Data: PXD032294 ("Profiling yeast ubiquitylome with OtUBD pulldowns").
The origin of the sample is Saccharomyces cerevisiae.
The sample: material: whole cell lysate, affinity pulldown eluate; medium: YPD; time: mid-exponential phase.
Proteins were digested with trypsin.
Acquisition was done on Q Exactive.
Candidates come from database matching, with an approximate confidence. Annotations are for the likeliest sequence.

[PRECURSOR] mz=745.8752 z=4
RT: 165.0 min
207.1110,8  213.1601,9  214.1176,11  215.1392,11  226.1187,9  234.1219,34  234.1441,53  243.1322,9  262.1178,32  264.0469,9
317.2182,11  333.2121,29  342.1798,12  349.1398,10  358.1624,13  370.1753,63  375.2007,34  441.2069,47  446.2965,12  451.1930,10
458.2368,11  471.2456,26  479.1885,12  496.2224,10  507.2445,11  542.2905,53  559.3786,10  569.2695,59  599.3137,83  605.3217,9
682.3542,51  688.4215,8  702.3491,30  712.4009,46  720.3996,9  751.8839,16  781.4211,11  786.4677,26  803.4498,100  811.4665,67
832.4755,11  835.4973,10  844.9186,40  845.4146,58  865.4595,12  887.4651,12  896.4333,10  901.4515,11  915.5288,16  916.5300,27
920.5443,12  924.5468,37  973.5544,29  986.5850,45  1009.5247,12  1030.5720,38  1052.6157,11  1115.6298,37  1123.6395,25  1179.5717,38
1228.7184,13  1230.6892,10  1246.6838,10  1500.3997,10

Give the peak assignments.
ion	m/z
y2	234.1441
y3	333.2121
y4	446.2965
y5	559.3786
y6	688.4215
y7	803.4498
y8	916.5300
y9	973.5544
y10	1030.5720
y11	1179.5717
b8	1009.5247
b12(2+)	702.3491
b13(2+)	751.8839
b15(2+)	844.9186
b16(2+)	901.4515
y4-NH3(2+)	215.1392
b3-H2O	375.2007
internal C[Methylthio]GG	264.0469
internal IDE	358.1624
internal IDEL	471.2456
b15(2+) iso1	845.4146

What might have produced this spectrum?
KYTNEFLIHAADVEGLC[Methylthio]GGIDELLVSK
Conf.: 99%

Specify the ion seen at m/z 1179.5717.
You are looking at y11 at m/z 1179.5717, which corresponds to the last 11 residues (CGGIDELLVSK), charge 1+.

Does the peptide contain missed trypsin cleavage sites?
missed=1; after K1.

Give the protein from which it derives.
1-(5-phosphoribosyl)-5-[(5-phosphoribosylamino)methylideneamino] imidazole-4-carboxamide isomerase (HIS6, P40545), residues 170 to 196.